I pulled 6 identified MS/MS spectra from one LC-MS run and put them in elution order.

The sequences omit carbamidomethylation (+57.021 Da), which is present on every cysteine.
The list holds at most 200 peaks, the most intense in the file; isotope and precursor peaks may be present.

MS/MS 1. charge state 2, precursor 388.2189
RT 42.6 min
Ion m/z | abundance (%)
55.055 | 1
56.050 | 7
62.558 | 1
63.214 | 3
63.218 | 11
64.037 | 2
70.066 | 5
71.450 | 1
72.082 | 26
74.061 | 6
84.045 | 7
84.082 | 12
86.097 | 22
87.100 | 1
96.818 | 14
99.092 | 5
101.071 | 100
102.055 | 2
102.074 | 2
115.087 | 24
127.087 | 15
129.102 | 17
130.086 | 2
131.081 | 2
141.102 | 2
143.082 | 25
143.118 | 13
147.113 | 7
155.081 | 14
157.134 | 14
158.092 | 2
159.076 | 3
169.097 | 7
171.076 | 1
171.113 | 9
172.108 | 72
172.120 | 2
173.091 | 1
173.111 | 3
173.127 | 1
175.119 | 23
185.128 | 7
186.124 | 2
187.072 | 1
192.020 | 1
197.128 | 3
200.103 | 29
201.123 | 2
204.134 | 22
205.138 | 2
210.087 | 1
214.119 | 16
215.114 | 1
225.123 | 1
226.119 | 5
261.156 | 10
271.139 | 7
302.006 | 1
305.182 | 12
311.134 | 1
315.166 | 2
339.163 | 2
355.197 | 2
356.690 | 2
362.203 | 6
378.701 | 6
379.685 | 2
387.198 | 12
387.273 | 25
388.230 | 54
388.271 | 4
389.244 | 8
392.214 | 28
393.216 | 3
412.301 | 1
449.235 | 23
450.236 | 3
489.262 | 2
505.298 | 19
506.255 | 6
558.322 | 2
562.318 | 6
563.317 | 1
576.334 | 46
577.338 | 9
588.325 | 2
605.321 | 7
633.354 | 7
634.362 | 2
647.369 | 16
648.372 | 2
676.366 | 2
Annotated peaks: 147.11 is y1, 204.13 is y2, 362.20 is y4, 506.26 is y6, 605.32 is y7, 676.37 is y8, 171.11 is b2, 129.10 is y1-H2O, 130.09 is y1-NH3, 186.12 is y2-H2O, 173.09 is y4-NH3²⁺, 143.12 is a2, 72.08 is immonium V, 84.08 is immonium K-NH3, 205.14 is y2 isotope
Ranked matches: {"VAVSGASGK": "90%"}
Measured neutral mass: 774.423 Da; Order not shown by the fragments: S4-G5, A6-S7

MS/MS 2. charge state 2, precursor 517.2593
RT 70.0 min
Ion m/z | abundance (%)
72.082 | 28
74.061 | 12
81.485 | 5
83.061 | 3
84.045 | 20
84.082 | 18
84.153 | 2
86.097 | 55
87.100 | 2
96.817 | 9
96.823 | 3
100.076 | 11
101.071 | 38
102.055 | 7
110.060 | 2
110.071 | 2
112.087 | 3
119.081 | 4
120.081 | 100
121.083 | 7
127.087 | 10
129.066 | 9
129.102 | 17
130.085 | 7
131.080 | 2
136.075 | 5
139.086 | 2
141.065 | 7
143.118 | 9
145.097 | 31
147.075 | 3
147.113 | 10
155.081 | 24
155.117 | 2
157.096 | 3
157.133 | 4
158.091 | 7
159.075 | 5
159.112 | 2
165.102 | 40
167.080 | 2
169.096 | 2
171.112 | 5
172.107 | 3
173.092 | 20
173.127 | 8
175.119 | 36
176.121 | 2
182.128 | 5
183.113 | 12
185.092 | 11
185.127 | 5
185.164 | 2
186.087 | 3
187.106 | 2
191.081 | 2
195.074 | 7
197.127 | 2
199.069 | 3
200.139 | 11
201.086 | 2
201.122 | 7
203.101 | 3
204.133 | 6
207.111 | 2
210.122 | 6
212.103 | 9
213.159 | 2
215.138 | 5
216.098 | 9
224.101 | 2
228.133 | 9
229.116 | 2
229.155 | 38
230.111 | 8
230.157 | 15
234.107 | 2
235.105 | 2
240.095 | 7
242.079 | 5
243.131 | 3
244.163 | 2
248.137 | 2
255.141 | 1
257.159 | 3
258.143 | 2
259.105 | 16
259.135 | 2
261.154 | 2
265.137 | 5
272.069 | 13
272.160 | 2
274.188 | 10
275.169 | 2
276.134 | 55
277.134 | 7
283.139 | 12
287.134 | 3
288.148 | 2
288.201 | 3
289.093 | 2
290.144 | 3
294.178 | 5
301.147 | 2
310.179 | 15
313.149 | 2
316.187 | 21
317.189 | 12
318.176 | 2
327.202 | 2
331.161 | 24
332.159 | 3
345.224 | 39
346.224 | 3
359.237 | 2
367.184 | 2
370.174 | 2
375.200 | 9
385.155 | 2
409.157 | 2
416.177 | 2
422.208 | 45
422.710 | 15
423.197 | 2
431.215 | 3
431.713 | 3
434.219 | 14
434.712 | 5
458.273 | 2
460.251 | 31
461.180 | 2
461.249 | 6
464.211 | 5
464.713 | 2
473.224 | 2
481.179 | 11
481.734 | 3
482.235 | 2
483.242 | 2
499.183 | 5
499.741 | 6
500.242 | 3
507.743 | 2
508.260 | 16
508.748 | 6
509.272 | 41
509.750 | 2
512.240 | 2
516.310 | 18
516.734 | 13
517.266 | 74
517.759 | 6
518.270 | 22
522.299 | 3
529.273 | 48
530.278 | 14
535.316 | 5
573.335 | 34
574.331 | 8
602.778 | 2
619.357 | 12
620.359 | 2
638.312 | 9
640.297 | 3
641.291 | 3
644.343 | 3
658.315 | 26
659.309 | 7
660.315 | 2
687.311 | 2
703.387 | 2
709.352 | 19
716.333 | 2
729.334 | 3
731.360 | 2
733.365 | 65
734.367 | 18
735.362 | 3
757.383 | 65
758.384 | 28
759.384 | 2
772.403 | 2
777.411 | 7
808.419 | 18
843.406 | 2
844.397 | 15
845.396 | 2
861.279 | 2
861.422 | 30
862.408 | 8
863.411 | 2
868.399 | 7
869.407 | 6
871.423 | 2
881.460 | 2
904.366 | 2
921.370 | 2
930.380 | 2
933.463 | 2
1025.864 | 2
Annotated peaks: 175.12 is y1, 288.20 is y2, 345.22 is y3, 460.25 is y4, 573.34 is y5, 733.37 is y6, 367.18 is y6²⁺, 861.42 is y7, 431.22 is y7²⁺, 173.09 is b2, 301.15 is b3, 461.18 is b4, 158.09 is y1-NH3, 716.33 is y6-NH3, 843.41 is y7-H2O, 844.40 is y7-NH3, 422.21 is y7-H2O²⁺, 473.22 is y8-NH3²⁺, 155.08 is b2-H2O, 283.14 is b3-H2O, 145.10 is a2, 508.75 is parent-NH3²⁺, 74.06 is immonium T, 84.05 is immonium Q-NH3, 86.10 is immonium L/I, 101.07 is immonium Q, 112.09 is immonium R-NH3, 87.10 is immonium L/I isotope, 176.12 is y1 isotope, 346.22 is y3 isotope, 422.71 is y7-H2O²⁺ isotope, 431.71 is y7²⁺ isotope, 734.37 is y6 isotope, 845.40 is y7-NH3 isotope
Ranked matches: {"ATQCLDGIR": "99%"}
Measured neutral mass: 1032.504 Da; Order not shown by the fragments: A1-T2

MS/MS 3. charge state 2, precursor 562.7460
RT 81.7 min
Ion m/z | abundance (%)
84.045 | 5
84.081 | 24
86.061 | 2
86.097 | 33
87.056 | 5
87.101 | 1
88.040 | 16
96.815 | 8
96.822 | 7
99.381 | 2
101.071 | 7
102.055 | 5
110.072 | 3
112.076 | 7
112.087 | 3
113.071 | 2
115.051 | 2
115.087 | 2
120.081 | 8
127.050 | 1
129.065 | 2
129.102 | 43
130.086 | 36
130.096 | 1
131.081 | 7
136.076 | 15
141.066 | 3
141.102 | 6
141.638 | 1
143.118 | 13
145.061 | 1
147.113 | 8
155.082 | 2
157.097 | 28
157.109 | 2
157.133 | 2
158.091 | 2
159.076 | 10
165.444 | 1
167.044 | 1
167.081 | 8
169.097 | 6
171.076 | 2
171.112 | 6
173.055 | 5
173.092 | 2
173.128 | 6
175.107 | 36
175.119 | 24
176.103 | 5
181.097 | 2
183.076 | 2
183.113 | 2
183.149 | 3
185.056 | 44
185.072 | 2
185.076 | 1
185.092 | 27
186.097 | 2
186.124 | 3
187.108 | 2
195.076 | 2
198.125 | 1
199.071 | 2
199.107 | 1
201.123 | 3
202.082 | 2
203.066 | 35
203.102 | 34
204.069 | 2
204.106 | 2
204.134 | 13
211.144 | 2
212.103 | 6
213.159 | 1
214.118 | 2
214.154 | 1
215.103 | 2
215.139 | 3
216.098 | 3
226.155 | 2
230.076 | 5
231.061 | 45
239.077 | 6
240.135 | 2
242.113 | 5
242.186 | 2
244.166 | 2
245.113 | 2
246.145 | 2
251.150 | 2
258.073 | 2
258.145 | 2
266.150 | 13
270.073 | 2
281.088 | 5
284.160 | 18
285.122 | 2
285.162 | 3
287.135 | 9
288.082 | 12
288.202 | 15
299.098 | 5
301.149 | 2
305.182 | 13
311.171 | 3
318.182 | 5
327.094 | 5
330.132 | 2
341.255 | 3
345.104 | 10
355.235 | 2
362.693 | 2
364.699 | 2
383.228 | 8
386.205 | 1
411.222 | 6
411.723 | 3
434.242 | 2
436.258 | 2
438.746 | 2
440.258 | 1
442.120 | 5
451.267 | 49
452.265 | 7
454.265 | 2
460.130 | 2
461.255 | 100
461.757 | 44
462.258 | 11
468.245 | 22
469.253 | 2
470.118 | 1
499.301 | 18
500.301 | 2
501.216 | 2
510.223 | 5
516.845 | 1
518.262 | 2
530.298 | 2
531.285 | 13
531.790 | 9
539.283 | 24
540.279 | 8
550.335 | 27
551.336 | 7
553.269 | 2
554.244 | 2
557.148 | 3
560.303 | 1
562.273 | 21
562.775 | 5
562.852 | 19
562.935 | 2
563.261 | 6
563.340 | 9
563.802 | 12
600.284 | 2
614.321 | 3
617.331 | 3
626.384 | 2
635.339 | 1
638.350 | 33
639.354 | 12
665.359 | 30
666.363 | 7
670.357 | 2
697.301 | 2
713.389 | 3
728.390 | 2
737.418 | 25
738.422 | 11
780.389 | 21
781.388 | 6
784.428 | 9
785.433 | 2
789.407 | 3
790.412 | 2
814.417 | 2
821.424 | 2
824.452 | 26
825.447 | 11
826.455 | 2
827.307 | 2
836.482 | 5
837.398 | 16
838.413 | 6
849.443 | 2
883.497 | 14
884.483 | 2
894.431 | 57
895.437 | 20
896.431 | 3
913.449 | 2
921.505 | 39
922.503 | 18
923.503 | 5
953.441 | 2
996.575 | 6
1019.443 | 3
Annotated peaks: 175.12 is y1, 288.20 is y2, 451.27 is y3, 550.34 is y4, 665.36 is y5, 780.39 is y6, 894.43 is y8, 231.06 is b2, 288.08 is b3, 345.10 is b4, 460.13 is b5, 157.11 is y1-H2O, 158.09 is y1-NH3, 434.24 is y3-NH3, 270.07 is b3-H2O, 327.09 is b4-H2O, 442.12 is b5-H2O, 557.15 is b6-H2O, 88.04 is a1, 203.07 is a2, 230.08 is internal DGG, 330.13 is internal DDV, 86.10 is immonium L/I, 112.09 is immonium R-NH3, 136.08 is immonium Y, 87.10 is immonium L/I isotope, 204.07 is a2 isotope, 551.34 is y4 isotope, 666.36 is y5 isotope, 781.39 is y6 isotope, 895.44 is y8 isotope
Ranked matches: {"DDGGDDVYIR": "99%"}
Measured neutral mass: 1123.477 Da; Order not shown by the fragments: none

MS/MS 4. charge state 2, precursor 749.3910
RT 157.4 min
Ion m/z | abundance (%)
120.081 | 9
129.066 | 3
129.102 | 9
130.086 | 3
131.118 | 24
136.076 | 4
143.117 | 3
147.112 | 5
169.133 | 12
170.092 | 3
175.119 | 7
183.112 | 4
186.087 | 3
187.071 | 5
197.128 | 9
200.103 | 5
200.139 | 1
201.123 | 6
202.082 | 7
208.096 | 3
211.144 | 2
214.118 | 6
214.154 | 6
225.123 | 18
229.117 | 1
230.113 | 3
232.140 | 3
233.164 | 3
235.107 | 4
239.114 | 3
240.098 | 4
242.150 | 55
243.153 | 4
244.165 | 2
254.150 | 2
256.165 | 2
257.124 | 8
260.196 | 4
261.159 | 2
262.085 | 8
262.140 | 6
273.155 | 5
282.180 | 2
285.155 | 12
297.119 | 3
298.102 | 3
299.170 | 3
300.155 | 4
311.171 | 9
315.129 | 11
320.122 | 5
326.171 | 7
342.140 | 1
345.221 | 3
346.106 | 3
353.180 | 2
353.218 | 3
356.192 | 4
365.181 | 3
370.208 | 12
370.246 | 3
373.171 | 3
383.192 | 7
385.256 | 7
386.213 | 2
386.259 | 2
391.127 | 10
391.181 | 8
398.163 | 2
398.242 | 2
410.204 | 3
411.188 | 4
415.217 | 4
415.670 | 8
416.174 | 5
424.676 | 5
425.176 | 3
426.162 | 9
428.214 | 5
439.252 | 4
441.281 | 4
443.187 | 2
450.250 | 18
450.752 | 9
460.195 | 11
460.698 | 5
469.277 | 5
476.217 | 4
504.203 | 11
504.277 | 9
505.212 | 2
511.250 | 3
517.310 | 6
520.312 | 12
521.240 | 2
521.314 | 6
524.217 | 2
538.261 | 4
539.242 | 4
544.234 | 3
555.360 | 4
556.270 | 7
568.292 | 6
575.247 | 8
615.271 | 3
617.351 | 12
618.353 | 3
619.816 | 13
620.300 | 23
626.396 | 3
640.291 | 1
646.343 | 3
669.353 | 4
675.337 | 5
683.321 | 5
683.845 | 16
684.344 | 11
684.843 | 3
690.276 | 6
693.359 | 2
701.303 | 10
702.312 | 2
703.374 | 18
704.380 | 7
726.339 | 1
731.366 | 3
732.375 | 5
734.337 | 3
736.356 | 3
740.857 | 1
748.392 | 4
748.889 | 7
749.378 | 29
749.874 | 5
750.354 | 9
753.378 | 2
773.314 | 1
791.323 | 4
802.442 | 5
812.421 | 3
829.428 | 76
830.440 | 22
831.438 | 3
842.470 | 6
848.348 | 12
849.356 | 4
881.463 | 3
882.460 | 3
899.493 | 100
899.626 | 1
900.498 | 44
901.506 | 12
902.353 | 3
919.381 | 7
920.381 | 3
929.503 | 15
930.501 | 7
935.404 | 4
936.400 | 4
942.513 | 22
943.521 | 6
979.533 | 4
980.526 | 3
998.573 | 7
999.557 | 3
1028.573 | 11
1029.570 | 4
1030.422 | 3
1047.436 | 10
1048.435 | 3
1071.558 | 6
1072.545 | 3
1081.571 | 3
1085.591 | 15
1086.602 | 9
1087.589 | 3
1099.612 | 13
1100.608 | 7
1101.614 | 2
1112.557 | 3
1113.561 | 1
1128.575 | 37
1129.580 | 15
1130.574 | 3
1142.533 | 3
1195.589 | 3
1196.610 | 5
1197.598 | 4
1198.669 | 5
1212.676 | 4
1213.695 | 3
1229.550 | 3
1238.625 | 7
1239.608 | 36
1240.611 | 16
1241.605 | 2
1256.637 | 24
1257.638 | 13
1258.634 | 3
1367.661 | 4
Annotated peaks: 147.11 is y1, 262.14 is y2, 391.18 is y3, 617.35 is y5, 732.38 is y6, 829.43 is y7, 415.22 is y7²⁺, 942.51 is y8, 1071.56 is y9, 1128.58 is y10, 1256.64 is y11, 242.15 is b2, 370.21 is b3, 556.27 is b5, 669.35 is b6, 129.10 is y1-H2O, 130.09 is y1-NH3, 373.17 is y3-H2O, 1238.63 is y11-H2O, 1239.61 is y11-NH3, 619.82 is y11-H2O²⁺, 1367.66 is y12-NH3, 683.85 is y12-H2O²⁺, 225.12 is b2-NH3, 353.18 is b3-NH3, 410.20 is b4-NH3, 538.26 is b5-H2O, 539.24 is b5-NH3, 214.15 is a2, 297.12 is internal QGE-H2O, 300.16 is internal GEI, 315.13 is internal QGE, 326.17 is internal IPD, 428.21 is internal QGEI, 439.25 is internal IPDI, 443.19 is internal QQGE, 568.29 is internal PDILE, 683.32 is internal PDILED, 243.15 is b2 isotope, 618.35 is y5 isotope, 684.34 is y12-H2O²⁺ isotope, 684.84 is y12-H2O²⁺ 2nd isotope, 943.52 is y8 isotope, 1129.58 is y10 isotope, 1130.57 is y10 2nd isotope, 1240.61 is y11-NH3 isotope, 1241.61 is y11-NH3 2nd isotope, 1257.64 is y11 isotope, 1258.63 is y11 2nd isotope
Ranked matches: {"IQQGEIPDILEDK": "99%"}
Measured neutral mass: 1496.767 Da; Order not shown by the fragments: I1-Q2
Probable co-eluting peptide: GGVALAVSSEAGLPIR, charge 2, m/z 748.93; its peaks: 175.12 is y1, 214.12 is b3, 285.16 is b4, 385.26 is y3, 469.28 is b6, 555.36 is y5, 626.40 is y6, 842.47 is y8, 929.50 is y9, 1028.57 is y10, 1099.61 is y11

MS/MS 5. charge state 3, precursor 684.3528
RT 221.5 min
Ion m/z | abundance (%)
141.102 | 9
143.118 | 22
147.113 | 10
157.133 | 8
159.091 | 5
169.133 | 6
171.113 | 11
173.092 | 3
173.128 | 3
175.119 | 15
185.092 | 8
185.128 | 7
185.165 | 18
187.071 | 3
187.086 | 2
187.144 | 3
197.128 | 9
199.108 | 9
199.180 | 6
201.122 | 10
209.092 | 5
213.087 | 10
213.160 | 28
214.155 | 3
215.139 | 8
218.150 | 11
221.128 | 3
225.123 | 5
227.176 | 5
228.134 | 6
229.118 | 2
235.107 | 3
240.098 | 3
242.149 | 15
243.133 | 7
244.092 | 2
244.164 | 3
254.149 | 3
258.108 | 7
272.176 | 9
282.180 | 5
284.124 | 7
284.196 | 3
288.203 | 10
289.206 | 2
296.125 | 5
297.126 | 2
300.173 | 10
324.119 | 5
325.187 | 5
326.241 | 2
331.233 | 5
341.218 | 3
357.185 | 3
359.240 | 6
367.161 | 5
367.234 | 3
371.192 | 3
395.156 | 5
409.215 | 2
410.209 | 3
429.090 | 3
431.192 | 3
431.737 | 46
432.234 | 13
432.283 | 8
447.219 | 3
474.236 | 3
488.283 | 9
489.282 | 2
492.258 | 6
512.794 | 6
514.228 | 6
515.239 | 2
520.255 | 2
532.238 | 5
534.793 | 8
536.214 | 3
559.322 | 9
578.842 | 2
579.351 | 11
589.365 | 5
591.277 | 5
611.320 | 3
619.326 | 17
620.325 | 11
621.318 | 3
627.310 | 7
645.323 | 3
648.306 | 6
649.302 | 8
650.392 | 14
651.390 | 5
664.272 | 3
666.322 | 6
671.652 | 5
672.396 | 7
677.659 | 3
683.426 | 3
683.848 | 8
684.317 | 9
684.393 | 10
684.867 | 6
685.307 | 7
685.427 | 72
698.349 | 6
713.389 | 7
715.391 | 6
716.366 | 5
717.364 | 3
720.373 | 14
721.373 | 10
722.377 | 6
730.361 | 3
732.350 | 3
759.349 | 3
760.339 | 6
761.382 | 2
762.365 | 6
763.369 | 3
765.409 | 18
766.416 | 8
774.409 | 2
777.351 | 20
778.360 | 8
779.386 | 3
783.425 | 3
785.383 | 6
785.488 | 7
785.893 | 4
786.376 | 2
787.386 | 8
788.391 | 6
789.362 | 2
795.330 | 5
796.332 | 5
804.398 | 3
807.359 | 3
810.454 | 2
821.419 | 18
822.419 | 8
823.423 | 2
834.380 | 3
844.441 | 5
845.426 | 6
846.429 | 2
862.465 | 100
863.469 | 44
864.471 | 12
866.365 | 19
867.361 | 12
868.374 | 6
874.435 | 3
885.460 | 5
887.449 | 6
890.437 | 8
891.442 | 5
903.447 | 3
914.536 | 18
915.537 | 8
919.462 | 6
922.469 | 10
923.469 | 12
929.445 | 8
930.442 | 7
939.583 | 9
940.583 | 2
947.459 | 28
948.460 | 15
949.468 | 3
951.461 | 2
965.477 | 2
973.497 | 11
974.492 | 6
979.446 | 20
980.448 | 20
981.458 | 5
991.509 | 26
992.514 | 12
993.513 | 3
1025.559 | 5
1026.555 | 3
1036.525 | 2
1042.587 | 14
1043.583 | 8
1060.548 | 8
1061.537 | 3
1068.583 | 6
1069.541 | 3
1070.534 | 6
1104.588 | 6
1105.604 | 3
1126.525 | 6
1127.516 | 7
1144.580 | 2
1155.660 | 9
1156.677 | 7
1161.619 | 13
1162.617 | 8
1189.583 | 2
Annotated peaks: 147.11 is y1, 218.15 is y2, 331.23 is y3, 432.28 is y4, 579.35 is y5, 650.39 is y6, 765.41 is y7, 862.47 is y8, 431.74 is y8²⁺, 991.51 is y9, 1104.59 is y10, 1161.62 is y11, 300.17 is b2, 520.26 is b4, 649.30 is b5, 777.35 is b6, 890.44 is b7, 947.46 is b8, 1060.55 is b9, 1189.58 is b10, 201.12 is y2-NH3, 844.44 is y8-H2O, 845.43 is y8-NH3, 973.50 is y9-H2O, 1144.58 is y11-NH3, 759.35 is b6-H2O, 760.34 is b6-NH3, 929.45 is b8-H2O, 272.18 is a2, 492.26 is a4, 919.46 is a8, 284.12 is internal PDA, 284.20 is internal LGI, 371.19 is internal EQL, 431.19 is internal PDAF, 532.24 is internal PDAFT, 536.21 is internal WGYE, 645.32 is internal PDAFTL, 159.09 is immonium W, 432.23 is y8²⁺ isotope, 651.39 is y6 isotope, 766.42 is y7 isotope, 778.36 is b6 isotope, 846.43 is y8-NH3 isotope, 863.47 is y8 isotope, 864.47 is y8 2nd isotope, 891.44 is b7 isotope, 930.44 is b8-H2O isotope, 948.46 is b8 isotope, 949.47 is b8 2nd isotope, 974.49 is y9-H2O isotope, 992.51 is y9 isotope, 993.51 is y9 2nd isotope, 1162.62 is y11 isotope
Ranked matches: {"LWGYEQLGIEPDAFTLAK": "99%"}
Measured neutral mass: 2050.037 Da; Order not shown by the fragments: L1-W2, G3-Y4
Probable co-eluting peptide: DDLADHGAALFTTTMEAIR, charge 3, m/z 683.33; its peaks: 175.12 is y1, 288.20 is y2, 359.24 is y3, 488.28 is y4, 619.33 is y5, 720.37 is y6, 795.33 is b8, 821.42 is y7, 866.37 is b9, 922.47 is y8, 979.45 is b10, 1069.54 is y9

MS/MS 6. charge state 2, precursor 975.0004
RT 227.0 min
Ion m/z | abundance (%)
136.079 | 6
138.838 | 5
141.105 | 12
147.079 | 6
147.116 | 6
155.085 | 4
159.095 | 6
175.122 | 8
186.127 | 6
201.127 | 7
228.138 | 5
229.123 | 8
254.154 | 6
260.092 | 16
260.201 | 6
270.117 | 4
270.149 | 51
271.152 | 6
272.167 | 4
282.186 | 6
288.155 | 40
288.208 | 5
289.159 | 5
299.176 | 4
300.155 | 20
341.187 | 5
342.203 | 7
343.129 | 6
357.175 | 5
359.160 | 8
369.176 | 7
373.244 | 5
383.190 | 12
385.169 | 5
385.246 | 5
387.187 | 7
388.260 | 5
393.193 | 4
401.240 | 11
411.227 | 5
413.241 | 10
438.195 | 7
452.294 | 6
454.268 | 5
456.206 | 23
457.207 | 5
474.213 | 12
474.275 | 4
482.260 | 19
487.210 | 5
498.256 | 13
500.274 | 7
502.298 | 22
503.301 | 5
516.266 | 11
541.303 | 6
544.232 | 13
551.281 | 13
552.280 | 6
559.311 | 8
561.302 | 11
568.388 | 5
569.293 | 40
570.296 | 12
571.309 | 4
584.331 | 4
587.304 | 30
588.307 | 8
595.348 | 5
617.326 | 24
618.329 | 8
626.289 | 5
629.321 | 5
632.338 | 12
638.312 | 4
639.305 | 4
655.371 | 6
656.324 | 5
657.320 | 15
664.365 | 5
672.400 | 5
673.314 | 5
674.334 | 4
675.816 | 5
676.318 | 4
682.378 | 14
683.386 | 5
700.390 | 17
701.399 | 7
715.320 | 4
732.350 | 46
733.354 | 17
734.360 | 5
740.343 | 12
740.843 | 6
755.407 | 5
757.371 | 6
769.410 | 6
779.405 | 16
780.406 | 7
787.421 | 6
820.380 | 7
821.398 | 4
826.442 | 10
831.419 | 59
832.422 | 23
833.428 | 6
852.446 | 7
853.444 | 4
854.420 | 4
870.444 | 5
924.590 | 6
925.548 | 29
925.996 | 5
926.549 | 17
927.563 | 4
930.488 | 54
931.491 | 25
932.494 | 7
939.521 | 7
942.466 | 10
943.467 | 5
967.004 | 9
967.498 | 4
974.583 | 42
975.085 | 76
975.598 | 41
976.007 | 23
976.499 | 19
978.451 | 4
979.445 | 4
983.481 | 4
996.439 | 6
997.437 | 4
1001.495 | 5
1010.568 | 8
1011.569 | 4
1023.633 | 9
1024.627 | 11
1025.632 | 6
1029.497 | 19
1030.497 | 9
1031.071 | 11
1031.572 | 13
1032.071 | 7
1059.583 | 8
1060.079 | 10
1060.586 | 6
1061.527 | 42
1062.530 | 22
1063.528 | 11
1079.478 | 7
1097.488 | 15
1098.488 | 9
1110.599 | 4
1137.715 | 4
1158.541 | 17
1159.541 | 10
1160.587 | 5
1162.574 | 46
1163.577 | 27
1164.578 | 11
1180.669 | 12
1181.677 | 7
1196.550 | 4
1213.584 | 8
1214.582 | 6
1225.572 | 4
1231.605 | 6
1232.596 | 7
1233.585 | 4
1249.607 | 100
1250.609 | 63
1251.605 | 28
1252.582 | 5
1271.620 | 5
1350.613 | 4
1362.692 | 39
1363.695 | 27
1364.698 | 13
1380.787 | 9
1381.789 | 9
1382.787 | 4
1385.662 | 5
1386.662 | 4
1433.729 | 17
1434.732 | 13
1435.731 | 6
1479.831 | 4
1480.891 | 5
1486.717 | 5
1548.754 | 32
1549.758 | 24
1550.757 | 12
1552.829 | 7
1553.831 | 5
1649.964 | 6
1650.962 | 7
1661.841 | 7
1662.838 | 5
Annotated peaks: 502.30 is y4, 617.33 is y5, 732.35 is y6, 831.42 is y7, 930.49 is y8, 1061.53 is y9, 1162.57 is y10, 1249.61 is y11, 1362.69 is y12, 1433.73 is y13, 1548.75 is y14, 1661.84 is y15, 288.16 is b3, 401.24 is b4, 516.27 is b5, 587.30 is b6, 700.39 is b7, 787.42 is b8, 715.32 is y6-NH3, 1231.61 is y11-H2O, 498.26 is b5-H2O, 569.29 is b6-H2O, 682.38 is b7-H2O, 769.41 is b8-H2O, 1001.50 is b10-H2O, 373.24 is a4, 559.31 is a6, 300.16 is internal IDA, 342.20 is internal IID, 387.19 is internal DALS, 413.24 is internal IIDA, 289.16 is b3 isotope, 503.30 is y4 isotope, 570.30 is b6-H2O isotope, 588.31 is b6 isotope, 618.33 is y5 isotope, 683.39 is b7-H2O isotope, 701.40 is b7 isotope, 733.35 is y6 isotope, 734.36 is y6 2nd isotope, 832.42 is y7 isotope, 833.43 is y7 2nd isotope, 931.49 is y8 isotope, 932.49 is y8 2nd isotope, 1062.53 is y9 isotope, 1063.53 is y9 2nd isotope, 1163.58 is y10 isotope, 1164.58 is y10 2nd isotope, 1250.61 is y11 isotope, 1251.61 is y11 2nd isotope, 1363.70 is y12 isotope, 1364.70 is y12 2nd isotope, 1434.73 is y13 isotope, 1435.73 is y13 2nd isotope, 1549.76 is y14 isotope, 1550.76 is y14 2nd isotope, 1662.84 is y15 isotope
Ranked matches: {"SSIIDALSTMVVDDNQLK": "99%"}
Measured neutral mass: 1947.986 Da; Order not shown by the fragments: S1-I3, N15-K18
Probable co-eluting peptide: TPGHPETFETPGVEVTTGPLGAGISNAVGLAIAESHLAAK, charge 4, m/z 975.01; its peaks: 755.41 is y7, 826.44 is y8, 939.52 is y9, 996.44 is b9, 1010.57 is y10, 1097.49 is b10, 1180.67 is y12

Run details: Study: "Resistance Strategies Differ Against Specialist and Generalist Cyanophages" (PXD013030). Conditions of this sample: organism: Synechococcus; treatment: uninfected. Peptides were generated by digestion with trypsin. Fragment spectra were generated by HCD and measured on Q Exactive.